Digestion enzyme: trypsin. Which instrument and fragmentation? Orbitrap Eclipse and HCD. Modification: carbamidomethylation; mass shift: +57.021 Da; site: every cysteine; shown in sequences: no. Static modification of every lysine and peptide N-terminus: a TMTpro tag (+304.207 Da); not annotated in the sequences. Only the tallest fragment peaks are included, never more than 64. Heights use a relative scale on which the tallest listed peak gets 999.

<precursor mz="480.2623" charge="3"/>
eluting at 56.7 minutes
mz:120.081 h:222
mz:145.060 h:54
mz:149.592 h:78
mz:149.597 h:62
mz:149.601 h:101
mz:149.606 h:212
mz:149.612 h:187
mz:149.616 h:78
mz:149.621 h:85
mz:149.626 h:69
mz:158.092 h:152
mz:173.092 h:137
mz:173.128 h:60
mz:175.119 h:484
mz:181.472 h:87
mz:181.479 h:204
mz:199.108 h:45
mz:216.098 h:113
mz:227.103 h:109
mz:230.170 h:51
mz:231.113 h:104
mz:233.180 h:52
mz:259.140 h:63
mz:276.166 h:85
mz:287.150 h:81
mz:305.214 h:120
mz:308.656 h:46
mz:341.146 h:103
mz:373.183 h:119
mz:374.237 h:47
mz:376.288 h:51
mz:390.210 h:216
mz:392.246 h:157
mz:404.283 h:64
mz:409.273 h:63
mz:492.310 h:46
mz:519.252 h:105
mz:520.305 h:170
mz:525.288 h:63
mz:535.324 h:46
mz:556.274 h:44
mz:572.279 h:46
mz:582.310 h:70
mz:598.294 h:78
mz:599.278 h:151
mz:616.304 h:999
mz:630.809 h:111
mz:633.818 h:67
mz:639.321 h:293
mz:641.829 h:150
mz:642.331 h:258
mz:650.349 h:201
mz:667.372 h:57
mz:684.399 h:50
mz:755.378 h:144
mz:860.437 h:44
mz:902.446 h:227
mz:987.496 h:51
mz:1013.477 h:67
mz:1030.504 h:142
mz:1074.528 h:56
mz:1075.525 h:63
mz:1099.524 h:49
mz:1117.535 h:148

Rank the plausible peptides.
SQFRPENTR, probability 0.99

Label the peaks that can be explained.
175.119 y1, 276.166 y2, 390.210 y3, 519.252 y4, 616.304 y5, 308.656 y5++, 392.246 b1, 520.305 b2, 667.372 b3, 525.288 b6++, 582.310 b7++, 158.092 y1-NH3, 259.140 y2-NH3, 373.183 y3-NH3, 598.294 y5-H2O, 599.278 y5-NH3, 755.378 y6-NH3, 902.446 y7-NH3, 1030.504 y8-NH3, 650.349 b3-NH3, 492.310 a2, 199.108 int(PE-CO), 216.098 int(NT), 227.103 int(PE), 341.146 int(PEN), 120.081 Imm-F, 305.214 cleaved tag

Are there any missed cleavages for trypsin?
No, none.

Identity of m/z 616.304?
m/z 616.304 is identified as y5, representing the last 5 residues (PENTR), charge 1+.

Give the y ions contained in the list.
y1, y2, y3, y4 and y5.